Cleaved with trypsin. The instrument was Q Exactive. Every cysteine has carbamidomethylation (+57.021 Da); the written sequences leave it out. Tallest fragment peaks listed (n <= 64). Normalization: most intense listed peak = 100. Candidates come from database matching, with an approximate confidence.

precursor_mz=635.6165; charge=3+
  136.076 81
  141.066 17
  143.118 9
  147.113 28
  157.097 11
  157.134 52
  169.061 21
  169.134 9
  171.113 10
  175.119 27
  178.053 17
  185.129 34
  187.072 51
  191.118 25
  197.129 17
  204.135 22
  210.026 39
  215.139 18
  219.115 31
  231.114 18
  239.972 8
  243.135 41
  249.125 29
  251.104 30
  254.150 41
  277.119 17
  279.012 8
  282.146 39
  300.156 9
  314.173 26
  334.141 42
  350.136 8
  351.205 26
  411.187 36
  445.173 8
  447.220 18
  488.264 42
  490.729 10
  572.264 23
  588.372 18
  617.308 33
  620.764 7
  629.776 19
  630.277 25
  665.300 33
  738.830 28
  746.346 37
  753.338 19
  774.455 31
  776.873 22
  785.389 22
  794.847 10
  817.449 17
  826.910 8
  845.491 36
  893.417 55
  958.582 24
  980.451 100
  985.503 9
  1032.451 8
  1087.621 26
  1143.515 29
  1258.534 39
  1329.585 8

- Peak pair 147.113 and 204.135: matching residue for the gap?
  The residue matching the gap of 57.022 is glycine (G), residue mass 57.021.

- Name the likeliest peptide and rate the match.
  EGLEFADYSFEEHFGK 99%

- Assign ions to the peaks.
  136.076 is Imm-Y, 143.118 is internal GL-CO, 147.113 is y1+, 169.061 is b2-H2O+, 171.113 is internal GL, 187.072 is b2+, 191.118 is internal FA-CO, 204.135 is y2+, 215.139 is internal LE-CO, 219.115 is internal FA, 243.135 is internal LE, 249.125 is internal EF-CO, 251.104 is internal YS, 277.119 is internal EF, 282.146 is b3-H2O+, 300.156 is b3+, 334.141 is internal FAD, 350.136 is internal ADY, 351.205 is y3+, 411.187 is b4-H2O+, 447.220 is y7++, 488.264 is y4+, 490.729 is y8++, 572.264 is y9++, 617.308 is y5+, 620.764 is y10-H2O++, 629.776 is y10++, 630.277 is y10++ isotope, 665.300 is y11++, 738.830 is y12++, 746.346 is y6+, 794.847 is y13-NH3++, 893.417 is y7+, 980.451 is y8+, 1143.515 is y9+, 1258.534 is y10+, 1329.585 is y11+

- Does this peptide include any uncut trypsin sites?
  Count: 0.

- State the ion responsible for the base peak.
  Identity of m/z 980.451: y8+ - the last 8 residues (SFEEHFGK), charge 1+.

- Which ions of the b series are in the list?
  b2 and b3.

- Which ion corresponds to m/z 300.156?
  For m/z 300.156, the assignment is b3+: the first 3 residues (EGL), charge 1+.